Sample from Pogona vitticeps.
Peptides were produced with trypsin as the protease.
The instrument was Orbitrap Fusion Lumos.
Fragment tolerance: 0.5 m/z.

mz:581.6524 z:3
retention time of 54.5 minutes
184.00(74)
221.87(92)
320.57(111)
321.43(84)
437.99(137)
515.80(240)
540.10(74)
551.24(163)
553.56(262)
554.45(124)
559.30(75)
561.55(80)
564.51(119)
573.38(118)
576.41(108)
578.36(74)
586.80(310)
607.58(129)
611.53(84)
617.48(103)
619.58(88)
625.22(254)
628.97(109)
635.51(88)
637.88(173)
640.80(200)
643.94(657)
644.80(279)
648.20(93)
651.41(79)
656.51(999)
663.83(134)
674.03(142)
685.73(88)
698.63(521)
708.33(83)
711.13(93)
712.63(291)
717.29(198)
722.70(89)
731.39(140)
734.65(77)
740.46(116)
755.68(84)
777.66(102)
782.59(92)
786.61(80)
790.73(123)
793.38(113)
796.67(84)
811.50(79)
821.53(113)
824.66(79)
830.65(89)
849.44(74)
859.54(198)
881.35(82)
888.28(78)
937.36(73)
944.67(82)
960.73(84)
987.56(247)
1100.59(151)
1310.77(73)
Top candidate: YGVLPLIQSQEKPDR
How sure: 99%
Modifications: none | Elemental formula: C78H127N21O24 | Theoretical neutral mass: 1741.9363 Da | Error: -0.5 ppm | Protein: Aspartate--tRNA ligase, cytoplasmic (DARS1, A0A6J0SJV2) | Taxon: Pogona vitticeps | Neutral mass: 1741.935 Da
Peak identities: 437.99 is y11^3, 551.24 is y9^2, 607.58 is y10^2, 712.63 is y12^2, 790.73 is y14^2, 859.54 is y7, 987.56 is y8, 1100.59 is y9, 1310.77 is y11